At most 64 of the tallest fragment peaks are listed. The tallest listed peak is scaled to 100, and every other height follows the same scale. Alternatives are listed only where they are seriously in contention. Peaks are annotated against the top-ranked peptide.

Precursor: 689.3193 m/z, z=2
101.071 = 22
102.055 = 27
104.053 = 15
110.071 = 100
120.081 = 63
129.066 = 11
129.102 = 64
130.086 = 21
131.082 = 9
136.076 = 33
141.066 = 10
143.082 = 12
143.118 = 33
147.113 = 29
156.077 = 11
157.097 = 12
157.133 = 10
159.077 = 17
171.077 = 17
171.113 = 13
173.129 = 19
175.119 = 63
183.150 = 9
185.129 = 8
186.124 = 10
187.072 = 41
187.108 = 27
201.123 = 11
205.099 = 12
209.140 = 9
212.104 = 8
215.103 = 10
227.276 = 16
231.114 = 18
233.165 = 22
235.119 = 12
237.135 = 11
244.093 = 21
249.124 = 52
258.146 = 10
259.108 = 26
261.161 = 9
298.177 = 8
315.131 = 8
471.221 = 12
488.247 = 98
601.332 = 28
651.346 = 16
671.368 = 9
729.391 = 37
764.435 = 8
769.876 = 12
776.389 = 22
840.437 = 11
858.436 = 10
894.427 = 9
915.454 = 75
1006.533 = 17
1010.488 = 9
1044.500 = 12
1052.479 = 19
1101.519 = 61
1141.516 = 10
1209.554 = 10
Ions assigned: 175.119: y1; 488.247: y4; 601.332: y5; 729.391: y6; 858.436: y7; 915.454: y8; 1044.500: y9; 1101.519: y10; 471.221: y4-NH3; 259.108: b2-H2O; 102.055: a1; 249.124: a2; 244.093: GEG internal; 298.177: LPS internal; 315.131: GEQ internal; 101.071: immonium Q; 120.081: immonium F
Leading candidate: EFGEGEQLPSER
Certainty: secure
Theoretical neutral mass: 1376.6208 Da; Bonds covered: 8 of 11; Observed mass: 1376.624 Da

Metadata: Protease for the digest: trypsin. Fragmentation was done with HCD.